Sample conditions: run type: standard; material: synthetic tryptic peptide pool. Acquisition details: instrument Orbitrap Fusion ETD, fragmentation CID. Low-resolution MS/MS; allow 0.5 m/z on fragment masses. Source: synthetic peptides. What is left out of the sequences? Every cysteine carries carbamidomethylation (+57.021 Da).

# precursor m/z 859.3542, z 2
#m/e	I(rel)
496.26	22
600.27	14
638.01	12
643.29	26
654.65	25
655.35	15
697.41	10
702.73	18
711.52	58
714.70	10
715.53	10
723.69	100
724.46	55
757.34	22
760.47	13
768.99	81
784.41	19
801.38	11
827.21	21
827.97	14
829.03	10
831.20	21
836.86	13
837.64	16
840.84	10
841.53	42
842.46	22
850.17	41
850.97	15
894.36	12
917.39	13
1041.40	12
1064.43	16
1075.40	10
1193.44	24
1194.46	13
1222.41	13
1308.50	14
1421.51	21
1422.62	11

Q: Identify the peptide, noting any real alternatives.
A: {"HCVVFNCFEDLDY": 0.99}

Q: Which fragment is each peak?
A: b12 2+ = 768.99, b11 2+ = 711.52, precursor-H2O 2+ = 850.17, b5 = 643.29, b9 = 1193.44, b4 = 496.26, b6 = 757.34, b11 = 1421.51, b8 = 1064.43, b10 = 1308.50, b7 = 917.39, y9 = 1222.41, b9 iso1 = 1194.46, b11 iso1 = 1422.62, y6 = 801.38, y8 = 1075.40

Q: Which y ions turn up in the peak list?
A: y6, y8 and y9.

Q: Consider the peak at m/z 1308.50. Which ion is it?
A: For m/z 1308.50, the assignment is b10: the first 10 residues (HCVVFNCFED), charge 1+.

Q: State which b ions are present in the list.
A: b4, b5, b6, b7, b8, b9, b10, b11 and b12.